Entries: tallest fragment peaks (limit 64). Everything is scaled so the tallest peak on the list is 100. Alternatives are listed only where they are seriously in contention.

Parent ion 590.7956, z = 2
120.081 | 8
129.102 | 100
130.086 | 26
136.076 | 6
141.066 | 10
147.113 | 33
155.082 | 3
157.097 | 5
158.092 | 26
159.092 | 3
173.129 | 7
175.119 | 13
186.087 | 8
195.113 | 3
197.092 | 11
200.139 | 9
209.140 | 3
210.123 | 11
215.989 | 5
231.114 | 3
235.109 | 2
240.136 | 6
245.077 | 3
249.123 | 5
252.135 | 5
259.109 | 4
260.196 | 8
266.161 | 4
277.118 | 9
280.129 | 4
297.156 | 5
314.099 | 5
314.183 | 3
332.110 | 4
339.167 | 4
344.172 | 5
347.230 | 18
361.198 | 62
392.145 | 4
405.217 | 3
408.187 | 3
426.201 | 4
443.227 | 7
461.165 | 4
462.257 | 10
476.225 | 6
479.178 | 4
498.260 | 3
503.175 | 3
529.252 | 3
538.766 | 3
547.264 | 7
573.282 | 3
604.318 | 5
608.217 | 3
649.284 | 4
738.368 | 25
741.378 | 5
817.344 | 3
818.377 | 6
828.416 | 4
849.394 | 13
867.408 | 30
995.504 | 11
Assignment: NAKEFEDSIK, probability 0.99
Precursor mass error: -0.4 ppm | Share of listed intensity explained: 58% | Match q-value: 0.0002 | Precursor neutral mass: 1179.577 Da | Order not fixed by the main ion series: N1-A2, F5-E6
Fragment matches: 120.081 is F immonium | 129.102 is y1-H2O | 130.086 is y1-NH3 | 147.113 is y1 | 158.092 is a2 | 186.087 is b2 | 260.196 is y2 | 297.156 is b3-NH3 | 314.099 is int. EDS-H2O | 314.183 is b3 | 332.110 is int. EDS | 347.230 is y3 | 392.145 is int. FED | 405.217 is int. KEF | 426.201 is b4-NH3 | 443.227 is b4 | 462.257 is y4 | 479.178 is int. FEDS | 498.260 is y8^2+ | 738.368 is y6 | 817.344 is b7-NH3 | 849.394 is y7-H2O | 867.408 is y7 | 995.504 is y8

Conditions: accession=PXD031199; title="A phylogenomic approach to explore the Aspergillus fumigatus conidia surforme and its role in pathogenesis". The enzyme used for digestion was trypsin. Acquisition was done on Q Exactive HF.